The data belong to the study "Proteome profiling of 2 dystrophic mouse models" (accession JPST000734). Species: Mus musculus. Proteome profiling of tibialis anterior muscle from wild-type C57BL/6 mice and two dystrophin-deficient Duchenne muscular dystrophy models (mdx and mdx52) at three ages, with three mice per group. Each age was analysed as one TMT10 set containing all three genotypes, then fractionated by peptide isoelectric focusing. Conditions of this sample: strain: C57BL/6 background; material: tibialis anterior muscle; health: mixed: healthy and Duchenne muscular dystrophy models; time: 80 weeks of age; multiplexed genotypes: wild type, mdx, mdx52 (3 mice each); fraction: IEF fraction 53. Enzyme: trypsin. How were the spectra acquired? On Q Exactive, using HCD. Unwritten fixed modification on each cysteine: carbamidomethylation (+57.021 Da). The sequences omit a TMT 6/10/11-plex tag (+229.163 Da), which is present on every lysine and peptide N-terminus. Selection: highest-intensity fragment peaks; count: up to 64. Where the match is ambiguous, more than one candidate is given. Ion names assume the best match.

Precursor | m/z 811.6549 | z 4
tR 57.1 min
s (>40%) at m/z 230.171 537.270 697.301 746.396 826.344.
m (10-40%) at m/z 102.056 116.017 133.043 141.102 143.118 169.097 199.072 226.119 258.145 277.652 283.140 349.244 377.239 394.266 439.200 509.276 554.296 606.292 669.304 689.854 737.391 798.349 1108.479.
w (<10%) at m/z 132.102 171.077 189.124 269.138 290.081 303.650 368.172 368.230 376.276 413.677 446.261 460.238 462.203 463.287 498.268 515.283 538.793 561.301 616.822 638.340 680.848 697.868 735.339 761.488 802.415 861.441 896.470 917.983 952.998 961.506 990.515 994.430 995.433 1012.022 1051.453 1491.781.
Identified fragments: none made
Rank 1: not identified
Measured neutral mass: 3242.590 Da